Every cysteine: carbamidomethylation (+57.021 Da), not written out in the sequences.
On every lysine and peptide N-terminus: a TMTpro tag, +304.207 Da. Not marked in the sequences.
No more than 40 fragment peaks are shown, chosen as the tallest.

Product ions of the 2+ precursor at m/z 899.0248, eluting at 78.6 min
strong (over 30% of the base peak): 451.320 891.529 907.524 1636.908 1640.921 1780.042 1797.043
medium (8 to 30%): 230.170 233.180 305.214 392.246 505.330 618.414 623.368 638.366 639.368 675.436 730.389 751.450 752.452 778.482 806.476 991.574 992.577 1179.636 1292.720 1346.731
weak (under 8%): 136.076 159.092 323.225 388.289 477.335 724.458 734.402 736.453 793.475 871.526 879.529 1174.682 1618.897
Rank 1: SILGMTPGLGDK
Confidence in the match: 0.99
Modified residues: only the fixed ones
Chemical formula: C67[13C]14H139N15[15N]4O23S
Mass error: -0.7 ppm
Cleavages seen: 10 of 11
Source protein: Glutamate dehydrogenase 1, mitochondrial (Glud1, P10860)
Residues: 291-302
Neutral mass: 1796.035 Da
Residues the ladder does not order: G10-D11
Annotation: [(305.21, "whole tag"), (392.25, "b1+"), (451.32, "y1+"), (477.34, "a2+"), (505.33, "b2+"), (618.41, "b3+"), (623.37, "y3+"), (675.44, "b4+"), (736.45, "y4+"), (778.48, "a5+"), (793.48, "y5+"), (806.48, "b5+"), (879.53, "a6+"), (907.52, "b6+"), (991.57, "y7+"), (992.58, "y7+ isotope"), (1174.68, "b9+"), (1179.64, "y9+"), (1292.72, "y10+"), (1346.73, "b11+"), (1797.04, "parent+")]

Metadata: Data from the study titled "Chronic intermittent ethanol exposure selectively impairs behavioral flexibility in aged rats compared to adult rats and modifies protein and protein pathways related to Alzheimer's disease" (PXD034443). The sample was sourced from Rattus norvegicus. Recorded for this sample: material: hippocampus; time: aged (70 weeks old at start); tmt mix: ethanol gavage and water gavage rats; fraction: 16. The enzyme used for digestion was trypsin. The experiment used Q Exactive HF as its mass spectrometer.